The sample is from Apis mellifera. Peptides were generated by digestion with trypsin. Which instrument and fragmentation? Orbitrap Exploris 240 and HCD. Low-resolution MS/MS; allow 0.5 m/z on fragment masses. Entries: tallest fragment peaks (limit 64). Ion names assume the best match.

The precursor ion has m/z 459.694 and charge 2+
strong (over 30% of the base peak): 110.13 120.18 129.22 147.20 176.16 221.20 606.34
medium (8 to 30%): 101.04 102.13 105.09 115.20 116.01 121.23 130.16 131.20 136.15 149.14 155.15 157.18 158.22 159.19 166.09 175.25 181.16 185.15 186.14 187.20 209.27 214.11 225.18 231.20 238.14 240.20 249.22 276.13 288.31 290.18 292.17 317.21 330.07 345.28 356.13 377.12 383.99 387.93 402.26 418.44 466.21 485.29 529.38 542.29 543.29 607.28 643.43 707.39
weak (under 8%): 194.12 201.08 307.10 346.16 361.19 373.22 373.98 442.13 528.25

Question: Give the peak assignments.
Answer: 221.20 (a2) | 249.22 (b2) | 175.25 (y1) | 231.20 (b2-H2O) | 466.21 (y4) | 157.18 (y1-H2O) | 288.31 (b3-H2O) | 307.10 (y5^2)

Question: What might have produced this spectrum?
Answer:
1. FTGM[Oxidation]GSM[Oxidation]R - 0.98